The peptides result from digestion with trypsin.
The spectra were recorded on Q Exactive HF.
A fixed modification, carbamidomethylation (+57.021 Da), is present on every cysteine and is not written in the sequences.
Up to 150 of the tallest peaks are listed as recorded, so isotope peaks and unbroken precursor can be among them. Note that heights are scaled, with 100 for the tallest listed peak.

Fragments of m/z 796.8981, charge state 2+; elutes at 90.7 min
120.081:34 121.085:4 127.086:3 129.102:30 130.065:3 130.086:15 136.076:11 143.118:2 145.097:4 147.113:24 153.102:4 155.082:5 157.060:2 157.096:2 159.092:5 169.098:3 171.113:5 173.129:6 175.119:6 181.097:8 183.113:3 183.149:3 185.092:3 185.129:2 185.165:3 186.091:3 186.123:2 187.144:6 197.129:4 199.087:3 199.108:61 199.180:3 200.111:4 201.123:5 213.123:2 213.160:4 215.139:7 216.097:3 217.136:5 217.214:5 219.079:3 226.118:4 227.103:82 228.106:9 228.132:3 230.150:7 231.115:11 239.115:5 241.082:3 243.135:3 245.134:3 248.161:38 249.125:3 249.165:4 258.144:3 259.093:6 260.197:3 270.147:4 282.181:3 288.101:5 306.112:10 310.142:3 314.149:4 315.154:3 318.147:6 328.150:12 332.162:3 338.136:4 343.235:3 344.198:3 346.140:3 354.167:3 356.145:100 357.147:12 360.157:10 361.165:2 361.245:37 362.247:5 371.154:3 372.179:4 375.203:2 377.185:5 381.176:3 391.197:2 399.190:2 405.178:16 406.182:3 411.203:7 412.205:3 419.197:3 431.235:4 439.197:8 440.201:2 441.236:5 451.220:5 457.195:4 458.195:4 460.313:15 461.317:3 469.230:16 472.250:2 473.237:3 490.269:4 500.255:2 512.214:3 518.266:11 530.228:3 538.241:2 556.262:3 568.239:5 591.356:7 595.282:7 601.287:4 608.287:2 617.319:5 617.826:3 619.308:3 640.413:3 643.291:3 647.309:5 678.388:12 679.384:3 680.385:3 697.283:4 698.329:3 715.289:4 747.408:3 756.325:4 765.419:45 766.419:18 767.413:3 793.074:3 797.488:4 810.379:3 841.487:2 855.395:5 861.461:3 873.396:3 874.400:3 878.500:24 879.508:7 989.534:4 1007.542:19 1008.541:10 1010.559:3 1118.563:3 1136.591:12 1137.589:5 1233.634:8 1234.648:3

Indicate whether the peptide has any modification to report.
Yes, this peptide carries cyclisation to pyroglutamate on the N-terminus.

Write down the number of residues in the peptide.
It has 14 residues.

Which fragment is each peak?
120.081 imm(F), 121.085 imm(F) iso1, 129.102 y1-H2O, 130.086 y1-NH3, 147.113 y1, 230.150 y2-H2O, 231.115 a2, 248.161 y2, 249.165 y2 iso1, 288.101 int. SSM-H2O, 306.112 int. SSM, 310.142 int. TPE-H2O, 318.147 int. SMV, 328.150 int. TPE, 332.162 a3, 338.136 int. PEE-H2O, 343.235 y3-H2O, 344.198 int. MVL, 354.167 int. EEI-H2O, 356.145 int. PEE, 357.147 int. PEE iso1, 360.157 b3, 361.245 y3, 362.247 y3 iso1, 372.179 int. EEI, 405.178 int. SSMV, 406.182 int. SSMV iso1, 419.197 int. ISSM, 431.235 y8-NH3^2+, 439.197 b4-H2O, 440.201 b4-H2O iso1, 457.195 int. TPEE, 460.313 y4, 461.317 y4 iso1, 469.230 int. PEEI, 556.262 int. PEEIS, 568.239 b5-H2O, 591.356 y5, 617.319 y11^2+, 617.826 y11^2+ iso1, 643.291 int. PEEISS, 678.388 y6, 697.283 b6-H2O, 715.289 b6, 747.408 y7-H2O, 765.419 y7, 766.419 y7 iso1, 810.379 b7-H2O, 861.461 y8-NH3, 878.500 y8, 879.508 y8 iso1, 989.534 y9-H2O, 1007.542 y9, 1008.541 y9 iso1, 1118.563 y10-H2O, 1136.591 y10, 1137.589 y10 iso1, 1233.634 y11, 1234.648 y11 iso1

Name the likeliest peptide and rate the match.
1. (-17.03)-QFTPEEISSMVLTK - 99%

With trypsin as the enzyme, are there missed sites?
The peptide contains none.

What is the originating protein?
Heat shock 70 kDa protein (hsp70, G9BX81), residues 111 to 124; the same sequence is also encoded elsewhere (other genes: 2).